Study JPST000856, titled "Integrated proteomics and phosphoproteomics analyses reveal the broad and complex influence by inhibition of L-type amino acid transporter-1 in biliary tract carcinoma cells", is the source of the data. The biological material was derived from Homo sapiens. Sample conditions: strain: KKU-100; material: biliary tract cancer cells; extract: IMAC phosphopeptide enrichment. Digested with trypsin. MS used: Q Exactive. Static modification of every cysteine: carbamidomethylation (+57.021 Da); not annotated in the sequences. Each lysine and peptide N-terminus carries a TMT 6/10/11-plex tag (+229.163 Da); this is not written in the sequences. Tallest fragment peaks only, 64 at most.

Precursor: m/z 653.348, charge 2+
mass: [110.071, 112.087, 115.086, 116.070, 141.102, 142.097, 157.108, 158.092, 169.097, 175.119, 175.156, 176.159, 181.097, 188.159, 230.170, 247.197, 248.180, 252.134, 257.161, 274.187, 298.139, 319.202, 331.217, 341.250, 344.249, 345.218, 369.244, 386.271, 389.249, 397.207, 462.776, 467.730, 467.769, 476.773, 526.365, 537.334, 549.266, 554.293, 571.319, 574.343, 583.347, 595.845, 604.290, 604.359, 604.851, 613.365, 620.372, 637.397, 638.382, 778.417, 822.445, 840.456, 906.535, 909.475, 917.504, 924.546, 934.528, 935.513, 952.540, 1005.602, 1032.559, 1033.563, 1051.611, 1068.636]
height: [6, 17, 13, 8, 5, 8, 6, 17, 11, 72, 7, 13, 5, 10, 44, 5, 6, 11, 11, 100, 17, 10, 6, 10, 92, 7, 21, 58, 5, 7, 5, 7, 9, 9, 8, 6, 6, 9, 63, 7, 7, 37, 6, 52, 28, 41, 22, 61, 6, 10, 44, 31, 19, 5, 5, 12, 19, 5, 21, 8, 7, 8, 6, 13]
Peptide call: RPAT(ph)PAEVR (0.99)
PTMs: phosphorylation on T4
Molecular formula: C50[13C]4H94N16[15N]O18P
Backbone bonds with an ion: 4 of 8
Protein match: SH2 domain-containing adapter protein B (SHB, Q15464)
Position in protein: 169-177
Precursor neutral mass: 1304.681 Da
Ion assignments: 274.187 -> y2; 175.119 -> y1; 571.319 -> y5; 637.397 -> b4-98; 386.271 -> b1; 604.359 -> p-98^2; 822.445 -> y8-98; 230.170 -> cleaved tag; 934.528 -> b7-98; 112.087 -> imm R-17; 298.139 -> int(PAE); 158.092 -> y1-17; 257.161 -> y2-17; 169.097 -> int(PA); 319.202 -> b4-98^2; 554.293 -> y5-17; 467.769 -> b7-98^2; 526.365 -> a3; 397.207 -> int(PAEV); 537.334 -> b3-17; 157.108 -> y1-18; 141.102 -> int(PA-28)